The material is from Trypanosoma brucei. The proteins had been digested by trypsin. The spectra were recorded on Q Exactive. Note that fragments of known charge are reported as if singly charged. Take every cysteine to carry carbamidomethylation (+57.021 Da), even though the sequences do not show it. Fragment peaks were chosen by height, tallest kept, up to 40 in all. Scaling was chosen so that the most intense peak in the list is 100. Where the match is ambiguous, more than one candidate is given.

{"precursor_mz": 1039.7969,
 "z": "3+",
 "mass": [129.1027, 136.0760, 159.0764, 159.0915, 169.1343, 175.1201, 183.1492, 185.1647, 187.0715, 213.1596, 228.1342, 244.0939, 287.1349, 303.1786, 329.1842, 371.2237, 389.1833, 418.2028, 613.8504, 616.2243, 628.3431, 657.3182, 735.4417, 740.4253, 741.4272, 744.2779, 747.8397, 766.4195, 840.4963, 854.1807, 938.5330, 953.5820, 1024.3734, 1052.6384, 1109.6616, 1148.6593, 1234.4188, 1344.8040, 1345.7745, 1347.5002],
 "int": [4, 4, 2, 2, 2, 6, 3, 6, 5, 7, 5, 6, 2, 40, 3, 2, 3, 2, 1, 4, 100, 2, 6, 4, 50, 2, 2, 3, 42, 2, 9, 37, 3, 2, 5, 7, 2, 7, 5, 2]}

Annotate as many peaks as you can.
159.0764 [a2+], 175.1201 [y1+], 185.1647 [int VL-CO], 187.0715 [b2+], 213.1596 [int VL], 228.1342 [int LGG], 244.0939 [b3+], 303.1786 [y2+], 371.2237 [y6++], 418.2028 [y3+], 616.2243 [b7+], 628.3431 [y5+], 741.4272 [y6+], 744.2779 [b9+], 840.4963 [y7+], 953.5820 [y8+], 1052.6384 [y9+], 1109.6616 [y10+], 1234.4188 [b13+], 1347.5002 [b14+]

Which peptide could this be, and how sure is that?
GEGAGEDGAEMDDLGGESDDTGVLVIPLDQR
Probability correct: 99%

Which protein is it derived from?
Sodium stibogluconate resistance protein (Tb07.27E10.660, Q57ZF5), residues 88 to 118.